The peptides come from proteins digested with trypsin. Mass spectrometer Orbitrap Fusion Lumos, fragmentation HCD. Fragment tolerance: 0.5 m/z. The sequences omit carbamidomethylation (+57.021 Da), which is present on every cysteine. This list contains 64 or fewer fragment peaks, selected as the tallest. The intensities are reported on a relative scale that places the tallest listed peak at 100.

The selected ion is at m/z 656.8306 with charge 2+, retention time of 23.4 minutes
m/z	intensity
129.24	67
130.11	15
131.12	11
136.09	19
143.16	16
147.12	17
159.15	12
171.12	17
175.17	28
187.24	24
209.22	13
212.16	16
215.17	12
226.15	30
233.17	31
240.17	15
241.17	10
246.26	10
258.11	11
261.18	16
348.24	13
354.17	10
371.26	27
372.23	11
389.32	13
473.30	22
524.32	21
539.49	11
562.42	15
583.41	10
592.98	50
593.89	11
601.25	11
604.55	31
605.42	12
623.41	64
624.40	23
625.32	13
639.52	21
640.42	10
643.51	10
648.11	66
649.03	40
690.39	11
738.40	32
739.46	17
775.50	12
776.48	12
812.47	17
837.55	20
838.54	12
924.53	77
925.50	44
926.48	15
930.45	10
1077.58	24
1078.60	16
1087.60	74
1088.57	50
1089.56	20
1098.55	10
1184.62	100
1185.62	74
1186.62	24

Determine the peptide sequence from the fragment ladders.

Precursor at m/z 656.8306 and 2+, hence neutral mass 1311.647 Da.

The y ladder begins at 19.018 (water plus a proton) and is read from the C-terminus:
y1 175.17: +156.15 = R
y? 524.32: +349.15 = a mass that would fit W + Y
y? 623.41: +99.09 = V
y? 738.40: +114.99 = D
y? 837.55: +99.15 = V
y? 924.53: +86.98 = S
y? 1087.60: +163.07 = Y
y? 1184.62: +97.02 = P
From: last y ion; to: whole peptide (MH+); difference: 128.03 = K/Q

With a proton (1.007) as the starting point, the b ladder from the N-terminus reads:
b2 226.15: +225.14 = a mass that would fit K/Q + P
b3 389.32: +163.17 = Y
b? 690.39: +301.07 = a mass that would fit D + W

Reading, N- to C-terminus: (K/Q)PYSVDV[349.15]R (unresolved stretches are given as masses).

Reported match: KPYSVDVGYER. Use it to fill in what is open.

349.15 = GYE (calculated 349.127)
Its calculated mass is 1311.646 Da, and the precursor gives 1311.647.

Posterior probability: 0.99
Peak assignments:
- 1184.62: y10
- 924.53: y8
- 1087.60: y9
- 1185.62: y10 iso1
- 648.11: precursor-18(2+)
- 623.41: y5
- 592.98: y10(2+)
- 1088.57: y9 iso1
- 925.50: y8 iso1
- 738.40: y6
- 226.15: b2
- 175.17: y1
- 371.26: b3-18
- 624.40: y5 iso1
- 524.32: y4
- 837.55: y7
- 136.09: Imm-Y
- 739.46: y6 iso1
- 209.22: b2-17
- 389.32: b3
- 838.54: y7 iso1
- 690.39: b6